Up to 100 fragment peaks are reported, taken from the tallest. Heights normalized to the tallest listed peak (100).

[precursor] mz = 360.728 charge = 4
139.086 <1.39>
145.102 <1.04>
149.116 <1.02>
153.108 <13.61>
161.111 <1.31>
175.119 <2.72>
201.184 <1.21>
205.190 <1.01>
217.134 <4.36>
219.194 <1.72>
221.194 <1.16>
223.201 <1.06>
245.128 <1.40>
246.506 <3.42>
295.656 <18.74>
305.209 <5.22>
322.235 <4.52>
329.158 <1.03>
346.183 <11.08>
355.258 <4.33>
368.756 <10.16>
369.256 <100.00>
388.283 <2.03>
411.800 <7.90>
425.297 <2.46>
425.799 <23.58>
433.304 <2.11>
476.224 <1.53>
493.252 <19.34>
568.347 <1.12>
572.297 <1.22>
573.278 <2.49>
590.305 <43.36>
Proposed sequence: [iTRAQ8plex]-K[iTRAQ8plex]LPFGNR (confident, 99%)
Modified residues: an iTRAQ 8-plex tag on the N-terminus and an iTRAQ 8-plex tag on K1 | Share of listed intensity explained: 77% | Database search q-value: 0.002 | Species: Phaeodactylum tricornutum | Measured neutral mass: 1438.883 Da
Ion assignments:
- y1, 175.12
- int PF-CO, 217.13
- int PF, 245.13
- y5²⁺, 295.66
- y3-NH3, 329.16
- y3, 346.18
- b1²⁺, 369.26
- b2²⁺, 425.80
- y4-NH3, 476.22
- y4, 493.25
- y5-NH3, 573.28
- y5, 590.31

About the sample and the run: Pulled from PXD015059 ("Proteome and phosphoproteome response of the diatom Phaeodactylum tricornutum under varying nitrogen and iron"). Derived from Phaeodactylum tricornutum. Proteins were digested with trypsin. Spectra from LTQ Orbitrap Velos.